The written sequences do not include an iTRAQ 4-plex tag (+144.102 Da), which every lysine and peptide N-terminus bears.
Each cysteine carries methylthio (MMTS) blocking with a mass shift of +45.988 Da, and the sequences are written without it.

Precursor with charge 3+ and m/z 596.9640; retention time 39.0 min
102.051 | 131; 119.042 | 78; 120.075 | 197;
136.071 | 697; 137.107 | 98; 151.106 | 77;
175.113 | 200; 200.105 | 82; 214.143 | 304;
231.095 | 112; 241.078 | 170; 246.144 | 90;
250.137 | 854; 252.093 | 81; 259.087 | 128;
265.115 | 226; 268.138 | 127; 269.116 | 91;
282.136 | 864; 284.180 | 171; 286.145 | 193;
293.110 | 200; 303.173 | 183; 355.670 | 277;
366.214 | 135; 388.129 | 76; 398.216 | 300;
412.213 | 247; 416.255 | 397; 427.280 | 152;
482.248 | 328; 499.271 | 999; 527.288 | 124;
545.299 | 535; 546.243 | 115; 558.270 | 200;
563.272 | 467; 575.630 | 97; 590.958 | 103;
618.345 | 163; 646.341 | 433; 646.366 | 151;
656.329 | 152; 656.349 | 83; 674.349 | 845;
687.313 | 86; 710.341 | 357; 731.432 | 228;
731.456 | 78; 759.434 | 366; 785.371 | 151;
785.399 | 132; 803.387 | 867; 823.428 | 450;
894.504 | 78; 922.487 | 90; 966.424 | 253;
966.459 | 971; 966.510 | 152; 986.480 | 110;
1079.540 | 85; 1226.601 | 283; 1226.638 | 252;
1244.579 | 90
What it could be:
- RM[+15.9949]DFIYEEELQR | 99%
Mass error: +3.8 ppm
Bond coverage: 8 of 11
Residues whose order the peaks leave open: R1-D3, Q11-R12
Fragment matches:
  303.173 y2+
  416.255 y3+
  545.299 y4+
  674.349 y5+
  803.387 y6+
  966.459 y7+
  1079.540 y8+
  1226.601 y9+
  563.272 b3+
  282.136 b3++
  710.341 b4+
  355.670 b4++
  823.428 b5+
  412.213 b5++
  986.480 b6+
  558.270 b7++
  1244.579 b8+
  687.313 b9++
  527.288 y4-H2O+
  656.329 y5-H2O+
  785.371 y6-H2O+
  499.271 b3-CH4SO+
  546.243 b3-NH3+
  646.341 b4-CH4SO+
  922.487 b6-CH4SO+
  575.630 prec-CH4SO+++
  590.958 prec-H2O+++
  293.110 internal YE

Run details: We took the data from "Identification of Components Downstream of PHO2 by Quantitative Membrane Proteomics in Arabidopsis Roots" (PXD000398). In terms of species, the sample is from Arabidopsis thaliana. Sample conditions: material: root; fraction: SCX fraction 48. Proteins were cut into peptides with trypsin. Instrument of acquisition: TripleTOF 5600.